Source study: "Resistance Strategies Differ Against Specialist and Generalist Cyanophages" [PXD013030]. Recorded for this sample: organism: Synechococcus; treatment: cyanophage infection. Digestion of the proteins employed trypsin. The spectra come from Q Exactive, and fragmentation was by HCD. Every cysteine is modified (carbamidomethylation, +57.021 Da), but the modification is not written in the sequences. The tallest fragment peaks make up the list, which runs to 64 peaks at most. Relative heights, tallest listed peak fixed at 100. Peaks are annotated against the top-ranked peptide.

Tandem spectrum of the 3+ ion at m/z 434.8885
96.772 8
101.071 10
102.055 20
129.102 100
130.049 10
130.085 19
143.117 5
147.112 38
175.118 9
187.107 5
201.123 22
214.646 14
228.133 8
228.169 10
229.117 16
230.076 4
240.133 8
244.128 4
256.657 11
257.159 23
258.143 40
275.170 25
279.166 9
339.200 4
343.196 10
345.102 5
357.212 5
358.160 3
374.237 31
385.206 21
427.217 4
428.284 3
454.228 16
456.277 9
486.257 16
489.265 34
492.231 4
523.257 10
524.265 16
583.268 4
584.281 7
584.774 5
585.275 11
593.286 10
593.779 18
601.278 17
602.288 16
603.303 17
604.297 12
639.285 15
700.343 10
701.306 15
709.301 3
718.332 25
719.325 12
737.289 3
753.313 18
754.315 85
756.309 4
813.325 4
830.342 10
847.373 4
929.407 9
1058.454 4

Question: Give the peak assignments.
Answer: 147.112 -> y_1 +K, 275.170 -> y_2 +Q, 374.237 -> y_3 +V, 489.265 -> y_4 +D, 603.303 -> y_5 +N, 718.332 -> y_6 +D, 847.373 -> y_7 +E, 602.288 -> y_10²⁺ +KDL, 228.169 -> b_2 +VK, 343.196 -> b_3 +D, 456.277 -> b_4 +L, 700.343 -> b_6 +ED, 929.407 -> b_8 +ND, 129.102 -> y_1-H2O, 130.085 -> y_1-NH3, 257.159 -> y_2-H2O, 258.143 -> y_2-NH3, 357.212 -> y_3-NH3, 701.306 -> y_6-NH3, 830.342 -> y_7-NH3, 1058.454 -> y_9-NH3, 593.286 -> y_10-H2O²⁺, 593.779 -> y_10-NH3²⁺, 428.284 -> a_4, 345.102 -> internal-DND, 358.160 -> internal-DLE, 101.071 -> imm(Q), 102.055 -> imm(E)

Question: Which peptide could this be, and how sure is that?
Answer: VKDLEDNDVQK [0.99]

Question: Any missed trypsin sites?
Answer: The peptide has 1, after K2.